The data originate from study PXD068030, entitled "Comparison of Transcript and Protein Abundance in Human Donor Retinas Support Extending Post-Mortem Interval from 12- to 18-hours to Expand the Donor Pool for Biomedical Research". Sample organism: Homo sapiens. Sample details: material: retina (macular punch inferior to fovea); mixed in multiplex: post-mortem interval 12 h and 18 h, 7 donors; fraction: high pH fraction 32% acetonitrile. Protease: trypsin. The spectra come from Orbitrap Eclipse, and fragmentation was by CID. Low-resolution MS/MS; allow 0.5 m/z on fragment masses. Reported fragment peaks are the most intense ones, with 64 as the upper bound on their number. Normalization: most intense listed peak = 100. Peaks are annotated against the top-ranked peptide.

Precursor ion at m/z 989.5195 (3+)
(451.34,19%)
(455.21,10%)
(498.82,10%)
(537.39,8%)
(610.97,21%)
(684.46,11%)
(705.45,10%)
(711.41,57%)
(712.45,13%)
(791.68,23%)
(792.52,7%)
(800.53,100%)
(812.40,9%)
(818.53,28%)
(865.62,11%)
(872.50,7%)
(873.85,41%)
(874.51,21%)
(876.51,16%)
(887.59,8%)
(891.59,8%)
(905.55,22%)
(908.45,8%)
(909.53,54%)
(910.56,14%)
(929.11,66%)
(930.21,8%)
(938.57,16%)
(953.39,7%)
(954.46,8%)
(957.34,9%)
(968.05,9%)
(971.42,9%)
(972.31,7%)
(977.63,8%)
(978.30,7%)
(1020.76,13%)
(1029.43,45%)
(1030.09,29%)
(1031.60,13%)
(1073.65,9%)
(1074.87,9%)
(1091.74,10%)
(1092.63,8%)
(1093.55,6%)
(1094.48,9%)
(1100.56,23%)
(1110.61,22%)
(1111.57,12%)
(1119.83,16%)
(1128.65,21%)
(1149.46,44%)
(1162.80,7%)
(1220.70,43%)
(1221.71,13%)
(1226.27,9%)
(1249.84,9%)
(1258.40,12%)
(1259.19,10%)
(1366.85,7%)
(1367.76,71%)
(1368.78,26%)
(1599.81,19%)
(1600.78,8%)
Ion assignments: {"451.34": "y1+ +K(+304.21)", "711.41": "y3+ +PY", "812.40": "y4+ +T", "909.53": "y5+ +P", "455.21": "y5++", "498.82": "y6++ +S", "1110.61": "y7+ +N", "1599.81": "y11+", "800.53": "y11++", "873.85": "y12++ +F", "938.57": "y13++ +E", "1031.60": "y14++ +W", "705.45": "b4+", "818.53": "b5+ +L", "905.55": "b6+ +S", "1091.74": "b7+ +W", "1220.70": "b8+ +E", "610.97": "b8++", "1367.76": "b9+ +F", "929.11": "b13++", "1029.43": "b15++ +NS", "1128.65": "b17++ +PT", "891.59": "y5-H2O+", "887.59": "b6-H2O+", "1073.65": "b7-H2O+", "1020.76": "b15-H2O++", "1249.84": "b19-H2O++", "712.45": "y3+ iso1", "910.56": "y5+ iso1", "1111.57": "y7+ iso1", "1221.71": "b8+ iso1", "1368.78": "b9+ iso1", "1600.78": "y11+ iso1"}
Best hit: (+304.21)-TSVLLSWEFPDNYNSPTPYK(+304.21)
ID confidence: 99%
Also possible: none close
PTMs: a TMTpro tag on the N-terminus and a TMTpro tag on K20; Calculated mass: 2965.5359 Da; Mass error: +0.3 ppm; Share of listed intensity explained: 69%; Bond coverage: 12 of 19; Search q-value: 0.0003; Species: Homo sapiens; Order not shown by the fragments: T1-L4, P10-Y13, P18-Y19